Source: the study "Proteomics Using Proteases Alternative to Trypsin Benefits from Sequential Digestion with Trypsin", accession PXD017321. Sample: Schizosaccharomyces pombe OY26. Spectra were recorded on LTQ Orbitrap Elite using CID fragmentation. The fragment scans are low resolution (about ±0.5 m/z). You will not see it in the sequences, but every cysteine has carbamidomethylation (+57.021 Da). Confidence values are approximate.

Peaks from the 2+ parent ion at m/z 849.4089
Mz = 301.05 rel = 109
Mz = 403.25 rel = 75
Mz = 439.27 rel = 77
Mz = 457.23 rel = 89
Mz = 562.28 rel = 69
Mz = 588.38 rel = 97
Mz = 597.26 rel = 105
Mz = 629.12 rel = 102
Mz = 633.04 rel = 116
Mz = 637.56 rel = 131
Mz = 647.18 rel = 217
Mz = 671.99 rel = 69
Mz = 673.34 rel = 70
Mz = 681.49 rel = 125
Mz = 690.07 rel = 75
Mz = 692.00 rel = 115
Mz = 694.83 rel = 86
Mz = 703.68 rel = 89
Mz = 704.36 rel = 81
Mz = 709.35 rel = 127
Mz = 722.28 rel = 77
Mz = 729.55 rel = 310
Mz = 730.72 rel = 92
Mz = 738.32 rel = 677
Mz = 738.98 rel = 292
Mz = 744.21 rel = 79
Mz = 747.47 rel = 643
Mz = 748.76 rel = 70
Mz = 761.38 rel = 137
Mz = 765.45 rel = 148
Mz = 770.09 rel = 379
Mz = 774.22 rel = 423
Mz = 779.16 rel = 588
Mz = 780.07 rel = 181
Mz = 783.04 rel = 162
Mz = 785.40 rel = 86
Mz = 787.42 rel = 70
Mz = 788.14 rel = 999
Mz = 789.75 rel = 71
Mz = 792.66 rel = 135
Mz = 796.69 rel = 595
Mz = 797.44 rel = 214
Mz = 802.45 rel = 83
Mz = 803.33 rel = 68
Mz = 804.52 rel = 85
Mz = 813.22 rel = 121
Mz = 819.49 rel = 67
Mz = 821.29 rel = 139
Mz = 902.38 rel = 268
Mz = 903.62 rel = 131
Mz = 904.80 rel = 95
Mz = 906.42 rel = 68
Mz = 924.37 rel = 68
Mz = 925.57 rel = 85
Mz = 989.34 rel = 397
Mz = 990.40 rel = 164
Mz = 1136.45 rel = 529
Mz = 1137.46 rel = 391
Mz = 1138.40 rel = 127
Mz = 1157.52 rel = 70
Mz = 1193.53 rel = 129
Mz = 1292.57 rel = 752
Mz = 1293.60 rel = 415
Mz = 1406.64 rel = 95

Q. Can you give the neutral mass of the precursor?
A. 1696.803 Da, where the mass equals 2 times (m/z − 1.00728).

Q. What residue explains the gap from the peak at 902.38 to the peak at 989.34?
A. The residue matching the gap of 86.96 is serine (S), residue mass 87.03.

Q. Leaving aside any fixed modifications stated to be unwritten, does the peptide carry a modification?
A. No, none.

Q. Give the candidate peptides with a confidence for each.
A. DSLSSAGRQSFGVNSVS (near certain)

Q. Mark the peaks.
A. 1292.57 = b13; 747.47 = b15++; 1136.45 = b11; 774.22 = b8; 1293.60 = b13 13C; 989.34 = b10; 1137.46 = y11; 902.38 = b9; 990.40 = b10 13C; 1193.53 = b12; 1138.40 = y11 13C; 709.35 = y7; 692.00 = y14++; 597.26 = b12++; 1406.64 = b14; 403.25 = b4; 748.76 = y15++; 562.28 = y6; 924.37 = y9; 906.42 = y9-H2O

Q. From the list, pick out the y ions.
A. y6, y7, y9, y11, y14 and y15.